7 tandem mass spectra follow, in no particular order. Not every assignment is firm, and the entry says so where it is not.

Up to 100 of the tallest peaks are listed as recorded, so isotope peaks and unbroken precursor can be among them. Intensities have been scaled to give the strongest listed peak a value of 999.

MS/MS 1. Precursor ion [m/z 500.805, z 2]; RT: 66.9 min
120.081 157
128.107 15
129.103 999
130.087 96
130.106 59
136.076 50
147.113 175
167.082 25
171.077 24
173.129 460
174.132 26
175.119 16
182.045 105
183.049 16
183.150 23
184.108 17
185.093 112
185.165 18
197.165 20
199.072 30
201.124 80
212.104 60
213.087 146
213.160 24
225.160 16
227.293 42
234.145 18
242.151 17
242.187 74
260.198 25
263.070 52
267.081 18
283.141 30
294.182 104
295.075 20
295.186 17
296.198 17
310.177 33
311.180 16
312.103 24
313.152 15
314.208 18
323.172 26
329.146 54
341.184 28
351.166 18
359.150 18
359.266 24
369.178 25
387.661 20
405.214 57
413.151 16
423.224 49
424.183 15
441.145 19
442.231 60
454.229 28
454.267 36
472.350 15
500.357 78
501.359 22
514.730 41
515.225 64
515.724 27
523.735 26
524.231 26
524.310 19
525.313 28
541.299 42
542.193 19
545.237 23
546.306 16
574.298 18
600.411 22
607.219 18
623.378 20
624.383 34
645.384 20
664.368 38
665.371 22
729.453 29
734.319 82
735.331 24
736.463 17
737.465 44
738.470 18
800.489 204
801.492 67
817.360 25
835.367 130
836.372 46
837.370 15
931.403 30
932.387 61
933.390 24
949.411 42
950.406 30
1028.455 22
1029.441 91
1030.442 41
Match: SIAEQLVLK (confidence 0.95)
Monoisotopic mass: 999.5964 Da
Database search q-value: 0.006
Ions assigned: y1-H2O at 129.103, y1-NH3 at 130.087, y1-H2O isotope at 130.106, y1 at 147.113, a2 at 173.129, a2 isotope at 174.132, b2 at 201.124, y2-H2O at 242.187, y2 at 260.198, int AEQ at 329.146, y3 at 359.266, int IAEQ at 442.231, y4 at 472.350, y5 at 600.411, y6 at 729.453, y7 at 800.489, y7 isotope at 801.492

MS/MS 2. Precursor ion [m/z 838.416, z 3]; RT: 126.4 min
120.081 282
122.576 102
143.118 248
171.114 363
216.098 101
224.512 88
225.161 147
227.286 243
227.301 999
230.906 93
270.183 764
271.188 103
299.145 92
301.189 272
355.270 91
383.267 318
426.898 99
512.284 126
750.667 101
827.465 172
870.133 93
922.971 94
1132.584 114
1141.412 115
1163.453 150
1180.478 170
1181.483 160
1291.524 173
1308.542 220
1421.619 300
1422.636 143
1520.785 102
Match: no reliable match

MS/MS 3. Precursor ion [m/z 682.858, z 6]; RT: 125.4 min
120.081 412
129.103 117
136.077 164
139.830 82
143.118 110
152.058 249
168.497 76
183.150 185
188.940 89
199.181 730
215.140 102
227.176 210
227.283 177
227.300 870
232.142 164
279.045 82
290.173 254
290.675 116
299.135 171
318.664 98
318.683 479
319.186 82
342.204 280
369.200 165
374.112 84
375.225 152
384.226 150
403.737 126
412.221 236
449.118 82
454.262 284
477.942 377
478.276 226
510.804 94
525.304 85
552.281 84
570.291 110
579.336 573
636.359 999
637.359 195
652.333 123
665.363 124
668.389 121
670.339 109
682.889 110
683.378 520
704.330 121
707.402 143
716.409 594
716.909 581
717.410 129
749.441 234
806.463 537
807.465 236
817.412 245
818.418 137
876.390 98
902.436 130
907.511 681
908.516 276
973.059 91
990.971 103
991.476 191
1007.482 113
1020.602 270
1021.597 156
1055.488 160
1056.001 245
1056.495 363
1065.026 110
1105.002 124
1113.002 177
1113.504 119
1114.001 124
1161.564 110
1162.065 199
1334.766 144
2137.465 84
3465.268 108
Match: unknown

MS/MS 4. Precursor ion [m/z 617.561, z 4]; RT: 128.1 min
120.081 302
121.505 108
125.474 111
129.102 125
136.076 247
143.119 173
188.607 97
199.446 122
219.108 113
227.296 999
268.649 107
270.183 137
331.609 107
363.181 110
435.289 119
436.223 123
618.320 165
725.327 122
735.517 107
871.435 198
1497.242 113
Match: not identified

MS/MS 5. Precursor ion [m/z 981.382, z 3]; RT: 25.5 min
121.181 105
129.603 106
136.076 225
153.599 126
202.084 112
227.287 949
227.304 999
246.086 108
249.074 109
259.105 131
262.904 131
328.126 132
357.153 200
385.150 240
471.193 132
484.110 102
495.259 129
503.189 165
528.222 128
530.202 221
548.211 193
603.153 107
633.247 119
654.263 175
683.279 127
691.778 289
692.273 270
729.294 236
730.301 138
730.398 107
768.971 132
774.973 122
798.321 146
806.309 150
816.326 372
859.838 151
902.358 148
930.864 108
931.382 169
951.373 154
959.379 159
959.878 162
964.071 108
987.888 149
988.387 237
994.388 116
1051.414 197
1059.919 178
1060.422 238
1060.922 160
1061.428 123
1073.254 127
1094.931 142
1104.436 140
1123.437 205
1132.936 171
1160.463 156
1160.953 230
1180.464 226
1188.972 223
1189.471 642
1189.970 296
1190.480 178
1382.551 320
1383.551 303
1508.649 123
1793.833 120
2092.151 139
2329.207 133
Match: not identified

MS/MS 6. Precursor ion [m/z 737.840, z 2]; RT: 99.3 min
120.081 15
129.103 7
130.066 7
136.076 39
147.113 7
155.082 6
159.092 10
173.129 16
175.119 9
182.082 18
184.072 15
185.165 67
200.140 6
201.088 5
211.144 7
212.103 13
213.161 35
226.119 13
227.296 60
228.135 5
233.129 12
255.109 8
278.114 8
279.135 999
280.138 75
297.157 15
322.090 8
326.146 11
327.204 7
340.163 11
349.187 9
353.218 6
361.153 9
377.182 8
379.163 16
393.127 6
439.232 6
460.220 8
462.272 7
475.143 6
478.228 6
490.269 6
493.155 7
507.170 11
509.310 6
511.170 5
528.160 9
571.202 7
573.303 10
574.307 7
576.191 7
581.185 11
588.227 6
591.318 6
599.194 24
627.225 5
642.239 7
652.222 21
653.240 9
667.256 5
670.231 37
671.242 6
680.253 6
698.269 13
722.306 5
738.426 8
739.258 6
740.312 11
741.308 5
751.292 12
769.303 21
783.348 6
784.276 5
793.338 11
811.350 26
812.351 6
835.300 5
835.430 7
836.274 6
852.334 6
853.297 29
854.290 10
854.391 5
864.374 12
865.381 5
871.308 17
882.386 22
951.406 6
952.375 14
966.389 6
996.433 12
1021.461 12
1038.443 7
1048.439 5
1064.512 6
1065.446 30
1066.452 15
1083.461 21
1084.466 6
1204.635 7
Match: no peptide assigned

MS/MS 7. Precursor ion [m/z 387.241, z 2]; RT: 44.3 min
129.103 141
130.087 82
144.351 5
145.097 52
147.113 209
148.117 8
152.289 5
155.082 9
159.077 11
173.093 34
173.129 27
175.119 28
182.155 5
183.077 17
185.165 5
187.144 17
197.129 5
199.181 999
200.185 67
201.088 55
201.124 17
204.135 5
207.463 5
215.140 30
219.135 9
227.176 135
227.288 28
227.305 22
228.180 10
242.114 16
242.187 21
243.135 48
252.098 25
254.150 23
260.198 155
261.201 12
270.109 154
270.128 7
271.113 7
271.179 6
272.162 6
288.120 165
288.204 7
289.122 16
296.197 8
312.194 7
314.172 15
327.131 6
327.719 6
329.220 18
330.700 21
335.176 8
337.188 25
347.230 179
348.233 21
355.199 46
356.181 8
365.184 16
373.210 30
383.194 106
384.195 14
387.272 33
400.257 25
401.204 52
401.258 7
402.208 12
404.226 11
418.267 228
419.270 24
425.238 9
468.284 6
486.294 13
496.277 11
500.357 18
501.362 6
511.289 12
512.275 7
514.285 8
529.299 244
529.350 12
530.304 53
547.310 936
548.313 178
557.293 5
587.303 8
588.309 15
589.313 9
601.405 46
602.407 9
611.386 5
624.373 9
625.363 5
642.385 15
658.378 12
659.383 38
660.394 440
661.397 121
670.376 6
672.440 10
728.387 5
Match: LIEASLK (confidence 0.95)
Monoisotopic mass: 772.4695 Da
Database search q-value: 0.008
Ions assigned: y1-H2O at 129.103, y1-NH3 at 130.087, y1 at 147.113, y1 isotope at 148.117, int AS at 159.077, int EA-CO at 173.093, int EA-H2O at 183.077, a2 at 199.181, a2 isotope at 200.185, int EA at 201.088, y4-NH3^2 at 201.124, int IE-CO at 215.140, b2 at 227.176, b2 isotope at 228.180, y2-H2O at 242.187, int IE at 243.135, int ASL-H2O at 254.150, y2 at 260.198, y2 isotope at 261.201, int EAS-H2O at 270.109, int EAS-H2O isotope at 271.113, int ASL at 272.162, int EAS at 288.120, int EAS isotope at 289.122, int IEA at 314.172, y3-H2O at 329.220, y6^2 at 330.700, y3 at 347.230, y3 isotope at 348.233, y4-H2O at 400.257, int IEAS at 401.204, y4-H2O isotope at 401.258, int IEAS isotope at 402.208, y4 at 418.267, y4 isotope at 419.270, a5 at 486.294, b5-H2O at 496.277, b5 at 514.285, y5-H2O at 529.299, y5-H2O isotope at 530.304, y5 at 547.310, y5 isotope at 548.313, y6-H2O at 642.385, y6 at 660.394, y6 isotope at 661.397

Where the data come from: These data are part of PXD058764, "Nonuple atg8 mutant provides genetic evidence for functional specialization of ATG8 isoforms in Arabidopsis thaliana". Species sampled: Arabidopsis thaliana. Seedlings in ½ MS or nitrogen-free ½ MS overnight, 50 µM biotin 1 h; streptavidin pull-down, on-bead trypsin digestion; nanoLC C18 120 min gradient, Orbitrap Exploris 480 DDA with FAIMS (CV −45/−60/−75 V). The sample: strain: Col-0; material: seedlings, 7-day-old; extract: streptavidin pull-down of biotinylated proteins, on-bead trypsin digest. Digestion protease: trypsin. How were the spectra acquired? On Orbitrap Exploris 480, using HCD.